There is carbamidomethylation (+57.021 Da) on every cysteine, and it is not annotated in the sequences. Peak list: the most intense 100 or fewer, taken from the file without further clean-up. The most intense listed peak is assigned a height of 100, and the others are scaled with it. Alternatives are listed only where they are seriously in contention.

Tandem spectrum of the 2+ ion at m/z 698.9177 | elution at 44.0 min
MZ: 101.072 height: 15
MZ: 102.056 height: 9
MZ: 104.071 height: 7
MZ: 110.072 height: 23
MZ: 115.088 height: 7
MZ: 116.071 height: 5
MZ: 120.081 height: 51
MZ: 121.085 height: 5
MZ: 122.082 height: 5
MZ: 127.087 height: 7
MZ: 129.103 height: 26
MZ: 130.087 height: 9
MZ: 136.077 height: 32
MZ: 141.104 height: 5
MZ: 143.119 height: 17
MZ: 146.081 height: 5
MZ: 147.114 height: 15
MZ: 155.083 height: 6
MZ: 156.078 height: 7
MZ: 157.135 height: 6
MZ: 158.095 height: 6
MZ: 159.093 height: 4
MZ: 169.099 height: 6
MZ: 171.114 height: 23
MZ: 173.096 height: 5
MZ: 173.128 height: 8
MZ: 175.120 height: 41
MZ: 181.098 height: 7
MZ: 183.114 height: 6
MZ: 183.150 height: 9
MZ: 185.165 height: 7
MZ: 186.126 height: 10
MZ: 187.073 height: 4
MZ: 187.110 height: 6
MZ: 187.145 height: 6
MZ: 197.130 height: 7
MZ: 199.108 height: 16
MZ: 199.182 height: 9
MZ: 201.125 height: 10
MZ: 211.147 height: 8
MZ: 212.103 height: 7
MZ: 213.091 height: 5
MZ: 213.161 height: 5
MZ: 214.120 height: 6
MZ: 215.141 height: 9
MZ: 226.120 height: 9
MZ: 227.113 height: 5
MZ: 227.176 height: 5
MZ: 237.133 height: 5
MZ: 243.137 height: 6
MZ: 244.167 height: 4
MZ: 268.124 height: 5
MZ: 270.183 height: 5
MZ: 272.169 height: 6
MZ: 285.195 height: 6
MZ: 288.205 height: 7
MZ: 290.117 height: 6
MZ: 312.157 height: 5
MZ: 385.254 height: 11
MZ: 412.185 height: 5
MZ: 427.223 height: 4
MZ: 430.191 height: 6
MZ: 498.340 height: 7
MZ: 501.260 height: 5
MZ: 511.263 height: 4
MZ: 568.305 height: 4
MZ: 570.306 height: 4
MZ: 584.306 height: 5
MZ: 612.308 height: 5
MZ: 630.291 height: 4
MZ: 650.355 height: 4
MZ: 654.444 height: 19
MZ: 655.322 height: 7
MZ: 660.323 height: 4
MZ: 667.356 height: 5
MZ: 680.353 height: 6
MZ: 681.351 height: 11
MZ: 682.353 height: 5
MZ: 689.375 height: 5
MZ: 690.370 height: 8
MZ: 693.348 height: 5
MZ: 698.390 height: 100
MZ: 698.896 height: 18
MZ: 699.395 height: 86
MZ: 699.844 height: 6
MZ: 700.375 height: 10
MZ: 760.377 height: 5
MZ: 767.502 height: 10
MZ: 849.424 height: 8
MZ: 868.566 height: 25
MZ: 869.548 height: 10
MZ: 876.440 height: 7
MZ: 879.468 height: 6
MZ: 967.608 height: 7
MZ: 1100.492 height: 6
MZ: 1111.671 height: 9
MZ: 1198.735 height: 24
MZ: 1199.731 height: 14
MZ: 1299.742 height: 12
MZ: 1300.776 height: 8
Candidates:
- PTSGSVTLGVLPLR: almost certain
Chemical formula: C62H109N17O19; Calculated monoisotopic mass: 1395.8086 Da; Precursor error: +8.8 ppm; Share of listed intensity explained: 22%; Bond coverage: 10 of 13; Measured neutral mass: 1395.821 Da; Stretches of unproven order: G4-S5, L8-V10
Peak annotations: 158.095 = y1-NH3, 171.114 = a2, 175.120 = y1, 181.098 = b2-H2O, 199.108 = b2, 268.124 = b3-H2O, 270.183 = internal LGV, 288.205 = y2, 385.254 = y3, 412.185 = b5-H2O, 430.191 = b5, 498.340 = y4, 612.308 = b7-H2O, 767.502 = y7, 868.566 = y8, 1111.671 = y11, 1198.735 = y12, 1199.731 = y12 M+1, 1299.742 = y13

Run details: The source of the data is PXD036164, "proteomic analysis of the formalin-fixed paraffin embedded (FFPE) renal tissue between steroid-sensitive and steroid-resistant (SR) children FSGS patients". The sample was prepared from Homo sapiens. Sample conditions: material: kidney biopsy, formalin-fixed paraffin-embedded; clinical group: focal segmental glomerulosclerosis (children). Proteins were proteolysed with trypsin. The spectra come from Q Exactive HF, and fragmentation was by HCD.